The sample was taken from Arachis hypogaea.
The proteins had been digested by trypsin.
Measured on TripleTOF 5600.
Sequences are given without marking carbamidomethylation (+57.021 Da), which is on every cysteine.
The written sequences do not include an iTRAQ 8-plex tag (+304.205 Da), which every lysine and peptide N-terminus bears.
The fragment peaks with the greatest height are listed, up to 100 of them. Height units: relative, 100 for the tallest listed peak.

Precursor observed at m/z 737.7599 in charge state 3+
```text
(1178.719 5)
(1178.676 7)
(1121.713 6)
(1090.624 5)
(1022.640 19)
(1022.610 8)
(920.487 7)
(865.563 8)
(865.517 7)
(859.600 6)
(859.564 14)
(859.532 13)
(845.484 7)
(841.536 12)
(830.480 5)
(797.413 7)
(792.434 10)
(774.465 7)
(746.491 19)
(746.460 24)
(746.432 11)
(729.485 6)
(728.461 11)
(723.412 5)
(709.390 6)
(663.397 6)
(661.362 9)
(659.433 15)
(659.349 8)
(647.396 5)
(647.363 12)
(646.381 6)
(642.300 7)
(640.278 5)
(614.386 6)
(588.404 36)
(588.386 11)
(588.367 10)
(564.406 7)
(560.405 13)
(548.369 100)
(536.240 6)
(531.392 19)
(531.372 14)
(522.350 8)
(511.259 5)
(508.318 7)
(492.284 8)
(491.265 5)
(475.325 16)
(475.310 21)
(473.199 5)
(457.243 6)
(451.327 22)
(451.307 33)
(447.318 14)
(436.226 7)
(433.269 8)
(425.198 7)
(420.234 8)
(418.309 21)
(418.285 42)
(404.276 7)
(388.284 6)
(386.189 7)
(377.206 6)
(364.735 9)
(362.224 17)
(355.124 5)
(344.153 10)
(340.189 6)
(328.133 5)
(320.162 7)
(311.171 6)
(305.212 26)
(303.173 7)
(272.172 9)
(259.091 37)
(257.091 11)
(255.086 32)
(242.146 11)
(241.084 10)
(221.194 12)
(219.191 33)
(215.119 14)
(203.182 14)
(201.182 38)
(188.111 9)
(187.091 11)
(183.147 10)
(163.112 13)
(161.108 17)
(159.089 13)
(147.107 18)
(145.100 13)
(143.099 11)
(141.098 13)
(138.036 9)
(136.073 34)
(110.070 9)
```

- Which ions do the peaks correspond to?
  y1 +K (451.327) | y2 +P (548.369) | y3 +D (663.397) | y4 +E (792.434) | y5 +Q (920.487) | y7 +GL (1090.624) | b2 +LL (531.372) | b3 +Q (659.433) | b4 +S (746.460) | b5 +I (859.564) | b6 +Y (1022.610) | b8 +VG (1178.719) | y3-NH3 (646.381) | b4-H2O (728.461) | b5-H2O (841.536) | imm. Y (136.073) | tag ion (305.212)

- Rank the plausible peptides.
  - LLQSIYVGLQEDPK (99%)

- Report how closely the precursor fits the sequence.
  Taking 737.7663 as the calculated m/z, the error equals -8.7 ppm.

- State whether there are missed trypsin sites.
  None present.